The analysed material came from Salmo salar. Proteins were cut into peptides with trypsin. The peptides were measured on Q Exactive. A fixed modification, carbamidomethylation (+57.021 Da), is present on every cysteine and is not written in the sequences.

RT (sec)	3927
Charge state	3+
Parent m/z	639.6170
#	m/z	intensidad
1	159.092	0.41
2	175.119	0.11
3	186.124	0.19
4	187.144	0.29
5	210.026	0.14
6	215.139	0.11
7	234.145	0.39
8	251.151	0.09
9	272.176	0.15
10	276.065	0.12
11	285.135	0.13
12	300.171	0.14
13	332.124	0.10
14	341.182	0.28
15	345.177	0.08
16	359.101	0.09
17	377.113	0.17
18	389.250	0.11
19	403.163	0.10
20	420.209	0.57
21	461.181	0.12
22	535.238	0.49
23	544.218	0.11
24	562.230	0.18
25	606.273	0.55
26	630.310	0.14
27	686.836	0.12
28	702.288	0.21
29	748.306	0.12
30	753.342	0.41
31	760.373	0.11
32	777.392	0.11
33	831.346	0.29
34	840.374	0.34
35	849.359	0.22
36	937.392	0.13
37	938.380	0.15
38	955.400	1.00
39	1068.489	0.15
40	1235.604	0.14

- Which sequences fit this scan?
  GKCDTWTIN(+0.98)SFADGESK
Confidence in the match: near certain

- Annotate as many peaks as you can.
  y2+ 234.145; y4+ 420.209; y5+ 535.238; y6+ 606.273; y7+ 753.342; y8+ 840.374; y9+ 955.400; y10+ 1068.489; b2+ 186.124; b4+ 461.181; b5+ 562.230; b6+ 748.306; b7+ 849.359; y3-H2O+ 345.177; y9-H2O+ 937.392; y9-NH3+ 938.380; b5-H2O+ 544.218; b7-H2O+ 831.346; int(TI-CO) 187.144; int(TI) 215.139; int(CD) 276.065; int(CDT-H2O) 359.101; int(CDT) 377.113; int(DTW) 403.163; W immonium 159.092

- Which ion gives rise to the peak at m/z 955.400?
  The signal at m/z 955.400 is annotated y9+: the last 9 residues (NSFADGESK), charge 1+.

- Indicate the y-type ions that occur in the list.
  y2, y4, y5, y6, y7, y8, y9 and y10.

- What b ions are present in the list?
  b2, b4, b5, b6 and b7.

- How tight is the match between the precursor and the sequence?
  The theoretical value, m/z 639.6159, yields a relative error of +1.8 ppm.